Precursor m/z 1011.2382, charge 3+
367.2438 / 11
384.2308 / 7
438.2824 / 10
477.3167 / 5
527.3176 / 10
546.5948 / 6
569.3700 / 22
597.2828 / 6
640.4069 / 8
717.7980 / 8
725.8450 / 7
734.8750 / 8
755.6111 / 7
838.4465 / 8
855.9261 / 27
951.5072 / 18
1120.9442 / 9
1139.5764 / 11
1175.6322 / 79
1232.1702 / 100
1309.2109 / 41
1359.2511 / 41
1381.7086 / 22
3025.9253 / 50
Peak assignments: y6 (569.37), b5 (384.23), b10 (951.51), b12 (1139.58), b16 (1381.71), b17++ (734.88), b19++ (855.93), b25++ (1175.63), b26++ (1232.17), b28++ (1309.21), b17-H2O++ (725.85)
Assignment: VGVAGVMSHISTGGGASLELLEGKVLPGVIAL 0.90
PTMs: none
Precursor error: +4.6 ppm
Intensity explained: 66%
Bonds covered: 9 of 31
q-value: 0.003
Taxon: Arabidopsis thaliana
Cleavage: one end was not made by the enzyme
Order taken from the database: V1-G5, V6-I10, S11-T12, G13-A16, L18-E19, L20-V25, P27-G28, V29-L32

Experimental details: Taxon: Arabidopsis thaliana. Proteolysis was carried out with trypsin. What were the spectra measured on? Q Exactive.